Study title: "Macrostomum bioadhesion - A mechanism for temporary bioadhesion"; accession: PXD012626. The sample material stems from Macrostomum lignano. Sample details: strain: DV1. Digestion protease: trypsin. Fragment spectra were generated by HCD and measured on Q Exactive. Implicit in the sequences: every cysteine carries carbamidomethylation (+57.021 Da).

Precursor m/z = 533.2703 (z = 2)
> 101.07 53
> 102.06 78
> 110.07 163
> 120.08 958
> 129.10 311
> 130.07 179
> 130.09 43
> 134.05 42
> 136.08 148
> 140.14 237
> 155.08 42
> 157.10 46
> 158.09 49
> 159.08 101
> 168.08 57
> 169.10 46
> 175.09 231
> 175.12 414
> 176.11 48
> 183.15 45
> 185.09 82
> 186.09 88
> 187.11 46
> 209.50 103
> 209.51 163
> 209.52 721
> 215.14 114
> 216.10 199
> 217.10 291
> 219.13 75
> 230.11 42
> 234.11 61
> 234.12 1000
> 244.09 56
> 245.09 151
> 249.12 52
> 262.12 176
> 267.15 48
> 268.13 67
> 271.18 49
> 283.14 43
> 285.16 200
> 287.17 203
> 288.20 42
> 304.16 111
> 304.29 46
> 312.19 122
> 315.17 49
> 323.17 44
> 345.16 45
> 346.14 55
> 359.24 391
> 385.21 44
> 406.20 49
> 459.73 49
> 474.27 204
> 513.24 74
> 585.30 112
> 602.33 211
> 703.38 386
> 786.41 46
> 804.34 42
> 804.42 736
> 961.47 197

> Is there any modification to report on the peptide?
No, none.

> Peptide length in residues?
9 residues.

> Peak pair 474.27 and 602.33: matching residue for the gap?
Gap of 128.06 observed, consistent with residue mass 128.06 for glutamine (Q).

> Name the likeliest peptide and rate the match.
{"NFTTQDALR": "99%"}

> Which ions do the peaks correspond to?
175.12: y1, 288.20: y2, 359.24: y3, 474.27: y4, 602.33: y5, 703.38: y6, 804.42: y7, 262.12: b2, 158.09: y1-NH3, 271.18: y2-NH3, 585.30: y5-NH3, 786.41: y7-H2O, 245.09: b2-NH3, 345.16: b3-H2O, 346.14: b3-NH3, 234.12: a2, 216.10: int QD-CO, 230.11: int TQ, 244.09: int QD, 249.12: int FT, 101.07: imm(Q), 120.08: imm(F)

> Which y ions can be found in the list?
y1, y2, y3, y4, y5, y6 and y7.

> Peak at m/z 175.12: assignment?
That peak, m/z 175.12, is y1: the last residue (R), charge 1+.